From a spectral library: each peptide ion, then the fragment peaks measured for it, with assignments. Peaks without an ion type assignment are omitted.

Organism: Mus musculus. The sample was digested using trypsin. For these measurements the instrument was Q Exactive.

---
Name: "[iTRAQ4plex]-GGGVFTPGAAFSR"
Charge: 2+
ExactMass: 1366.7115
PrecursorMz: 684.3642
MZ: [112.087, 120.081, 145.109, 155.081, 158.092, 174.135, 175.119, 202.131, 226.118, 231.156, 245.124, 259.152, 262.151, 288.179, 297.155, 316.173, 387.247, 392.192, 409.219, 415.242, 444.224, 463.230, 480.256, 531.255, 534.315, 551.294, 562.311, 608.314, 635.362, 645.346, 663.358, 675.358, 687.357, 688.341, 705.368, 788.406, 789.393, 806.416, 817.430, 888.468, 935.473, 953.483, 959.507, 1052.552, 1109.572, 1166.594]
relInt: [3, 10, 4, 6, 6, 12, 25, 13, 15, 3, 10, 7, 7, 10, 19, 83, 76, 7, 8, 95, 8, 3, 7, 3, 18, 4, 40, 10, 4, 29, 23, 7, 5, 21, 100, 4, 5, 34, 6, 6, 5, 62, 6, 9, 9, 22]
annotation: ["imm. R-NH3", "imm. F", "cleaved tag", "int(PG)", "y1-NH3", "a1", "y1", "b1", "int(PGA)", "a2", "y2-NH3", "b2", "y2", "a3", "int(PGAA)", "b3", "a4", "y3-NH3", "y3", "b4", "int(PGAAF)", "y4-NH3", "y4", "int(PGAAFS)", "a5", "y5", "b5", "y6", "a6", "b6-H2O", "b6", "precursor-H2O^2+", "y7-H2O", "y7-NH3", "y7", "y8-H2O", "y8-NH3", "y8", "b8", "b9", "y9-H2O", "y9", "b10", "y10", "y11", "y12"]
Confidence: high, 99%

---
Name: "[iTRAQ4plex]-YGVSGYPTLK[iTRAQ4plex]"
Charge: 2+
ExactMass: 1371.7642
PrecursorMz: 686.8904
MZ: [136.076, 145.108, 171.113, 181.097, 199.108, 221.092, 280.178, 291.215, 294.181, 301.150, 308.124, 308.173, 312.191, 362.171, 365.194, 404.299, 419.192, 436.268, 464.262, 487.336, 505.347, 523.300, 533.284, 551.295, 584.389, 590.306, 602.400, 608.316, 677.886, 743.385, 753.368, 765.466, 771.380, 822.485, 891.507, 909.516, 951.469, 969.481, 1008.586, 1065.606]
relInt: [8, 22, 2, 6, 5, 1, 7, 55, 4, 2, 3, 13, 1, 2, 16, 34, 1, 31, 30, 4, 12, 2, 9, 8, 9, 10, 100, 25, 2, 27, 2, 9, 20, 11, 2, 22, 2, 2, 3, 11]
annotation: ["imm. Y", "cleaved tag", "int(PT-CO)", "int(PT-H2O)", "int(PT)", "int(GY)", "a1", "y1", "int(PTL-H2O)", "int(GVSG)", "int(SGY)", "b1", "int(PTL)", "int(YPT)", "b2", "y2", "int(GYPT)", "a3", "b3", "y3-H2O", "y3", "a4", "b4-H2O", "b4", "y4-H2O", "b5-H2O", "y4", "b5", "precursor-H2O^2+", "a6", "b6-H2O", "y5", "b6", "y6", "y7-H2O", "y7", "b8-H2O", "b8", "y8", "y9"]
Confidence: high, 99%